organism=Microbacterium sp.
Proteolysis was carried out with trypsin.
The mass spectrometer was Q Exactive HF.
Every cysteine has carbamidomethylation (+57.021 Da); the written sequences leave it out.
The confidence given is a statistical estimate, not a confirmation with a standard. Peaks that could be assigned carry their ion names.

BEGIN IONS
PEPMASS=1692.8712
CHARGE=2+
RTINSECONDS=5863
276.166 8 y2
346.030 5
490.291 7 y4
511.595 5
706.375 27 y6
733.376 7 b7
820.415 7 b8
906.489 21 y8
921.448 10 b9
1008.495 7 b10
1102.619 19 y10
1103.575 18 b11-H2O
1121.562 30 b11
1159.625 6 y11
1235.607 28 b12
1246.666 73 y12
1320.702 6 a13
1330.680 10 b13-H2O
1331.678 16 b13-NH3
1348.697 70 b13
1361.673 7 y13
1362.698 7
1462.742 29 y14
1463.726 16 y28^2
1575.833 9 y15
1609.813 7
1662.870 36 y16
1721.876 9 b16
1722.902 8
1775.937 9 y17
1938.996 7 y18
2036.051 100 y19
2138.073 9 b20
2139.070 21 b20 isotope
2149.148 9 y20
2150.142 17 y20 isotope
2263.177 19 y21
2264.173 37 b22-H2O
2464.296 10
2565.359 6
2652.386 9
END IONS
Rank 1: KELSSSTSTSINLPYLSLTDSGPVSLSETLTR at M+1
Confidence in the match: 0.85
Also possible: something else (confidence 0.15)
Bond coverage: 21 of 31